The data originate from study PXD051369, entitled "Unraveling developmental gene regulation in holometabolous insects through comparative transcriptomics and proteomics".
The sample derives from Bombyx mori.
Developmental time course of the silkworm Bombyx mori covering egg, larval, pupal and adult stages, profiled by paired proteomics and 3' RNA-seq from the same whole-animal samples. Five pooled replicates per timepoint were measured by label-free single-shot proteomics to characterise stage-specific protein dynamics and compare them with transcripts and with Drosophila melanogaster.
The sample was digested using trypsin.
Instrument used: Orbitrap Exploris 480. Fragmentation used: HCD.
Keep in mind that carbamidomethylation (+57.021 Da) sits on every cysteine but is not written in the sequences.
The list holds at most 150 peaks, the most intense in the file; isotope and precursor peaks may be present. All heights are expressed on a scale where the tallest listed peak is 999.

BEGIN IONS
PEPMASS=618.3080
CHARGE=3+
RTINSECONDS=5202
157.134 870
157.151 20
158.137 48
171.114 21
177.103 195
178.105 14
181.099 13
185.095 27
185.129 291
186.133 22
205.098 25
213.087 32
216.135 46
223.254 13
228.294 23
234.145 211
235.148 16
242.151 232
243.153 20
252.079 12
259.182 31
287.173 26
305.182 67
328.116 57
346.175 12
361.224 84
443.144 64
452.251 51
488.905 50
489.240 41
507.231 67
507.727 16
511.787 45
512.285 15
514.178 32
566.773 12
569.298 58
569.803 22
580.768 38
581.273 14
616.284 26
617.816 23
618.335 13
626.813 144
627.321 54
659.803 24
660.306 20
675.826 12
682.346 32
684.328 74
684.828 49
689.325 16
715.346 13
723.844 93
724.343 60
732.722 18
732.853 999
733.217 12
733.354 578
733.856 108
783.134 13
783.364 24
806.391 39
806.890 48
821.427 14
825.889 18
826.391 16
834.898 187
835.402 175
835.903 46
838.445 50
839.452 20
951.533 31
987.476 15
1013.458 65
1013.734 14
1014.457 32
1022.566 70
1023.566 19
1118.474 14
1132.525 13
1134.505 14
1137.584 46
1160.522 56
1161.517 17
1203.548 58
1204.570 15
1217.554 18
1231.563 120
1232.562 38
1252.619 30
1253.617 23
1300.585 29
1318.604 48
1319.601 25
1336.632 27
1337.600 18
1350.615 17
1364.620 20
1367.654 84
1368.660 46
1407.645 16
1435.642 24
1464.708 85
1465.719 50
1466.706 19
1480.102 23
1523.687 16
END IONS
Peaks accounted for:
- 157.134: a2
- 158.137: a2 13C
- 171.114: IG internal
- 177.103: GF-CO internal
- 178.105: GF-CO internal 13C
- 185.129: b2
- 186.133: b2 13C
- 205.098: GF internal
- 213.087: PD internal
- 216.135: y2-H2O
- 234.145: y2
- 235.148: y2 13C
- 242.151: b3
- 243.153: b3 13C
- 287.173: y3-H2O
- 305.182: y3
- 328.116: PDD internal
- 443.144: PDDD internal
- 452.251: y4
- 511.787: y9++
- 512.285: y9++ 13C
- 514.178: PDDDA internal
- 569.298: y10++
- 569.803: y10++ 13C
- 626.813: y11++
- 682.346: y6
- 684.328: y12++
- 684.828: y12++ 13C
- 723.844: y13-H2O++
- 724.343: y13-H2O++ 13C
- 732.853: y13++
- 733.354: y13++ 13C
- 733.856: y13++ 13C2
- 806.391: y14++
- 806.890: y14++ 13C
- 825.889: y15-H2O++
- 826.391: y15-H2O++ 13C
- 834.898: y15++
- 835.402: y15++ 13C
- 835.903: y15++ 13C2
- 838.445: y7
- 839.452: y7 13C
- 951.533: y8
- 1022.566: y9
- 1023.566: y9 13C
- 1137.584: y10
- 1252.619: y11
- 1253.617: y11 13C
- 1350.615: y12-NH3
- 1367.654: y12
- 1368.660: y12 13C
- 1464.708: y13
- 1465.719: y13 13C
Call: AIGFPDDDAIRTEFASK
Estimated probability: 99%
Molecular formula: C82H125N21O28
Share of listed intensity explained: 79%
Bonds covered: 13 of 16
Residues the ladder does not order: A1-I2, T12-E13, S16-K17